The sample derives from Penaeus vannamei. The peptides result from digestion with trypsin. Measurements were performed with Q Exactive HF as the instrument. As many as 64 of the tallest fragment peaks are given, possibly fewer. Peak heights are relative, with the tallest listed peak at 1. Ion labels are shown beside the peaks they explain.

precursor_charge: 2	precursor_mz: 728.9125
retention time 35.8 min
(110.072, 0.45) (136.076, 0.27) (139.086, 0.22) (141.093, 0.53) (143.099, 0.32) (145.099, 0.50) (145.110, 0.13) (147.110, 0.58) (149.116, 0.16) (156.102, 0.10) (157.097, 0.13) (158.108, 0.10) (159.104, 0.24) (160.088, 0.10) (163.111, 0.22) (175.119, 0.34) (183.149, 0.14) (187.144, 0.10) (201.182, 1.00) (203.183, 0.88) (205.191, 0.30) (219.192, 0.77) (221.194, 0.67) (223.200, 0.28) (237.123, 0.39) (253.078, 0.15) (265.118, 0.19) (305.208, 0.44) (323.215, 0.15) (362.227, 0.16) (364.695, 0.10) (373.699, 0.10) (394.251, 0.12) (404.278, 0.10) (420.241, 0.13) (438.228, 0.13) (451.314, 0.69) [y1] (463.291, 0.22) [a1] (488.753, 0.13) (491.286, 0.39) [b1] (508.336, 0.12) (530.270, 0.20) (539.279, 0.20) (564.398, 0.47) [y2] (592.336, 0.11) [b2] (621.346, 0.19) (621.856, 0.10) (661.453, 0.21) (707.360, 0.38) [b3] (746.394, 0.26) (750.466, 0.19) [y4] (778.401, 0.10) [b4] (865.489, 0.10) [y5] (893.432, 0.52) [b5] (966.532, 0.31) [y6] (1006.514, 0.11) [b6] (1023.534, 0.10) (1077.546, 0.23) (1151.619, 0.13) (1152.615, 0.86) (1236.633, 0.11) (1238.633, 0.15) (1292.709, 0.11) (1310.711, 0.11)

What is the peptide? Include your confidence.
1) (itraq8)-WTDADLK(itraq8), 99%

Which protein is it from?
Dipeptidase (C7M84_002357, A0A423TR38), residues 438 to 444.

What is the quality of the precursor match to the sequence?
By calculation the m/z is 728.9164, which means an error of -5.4 ppm.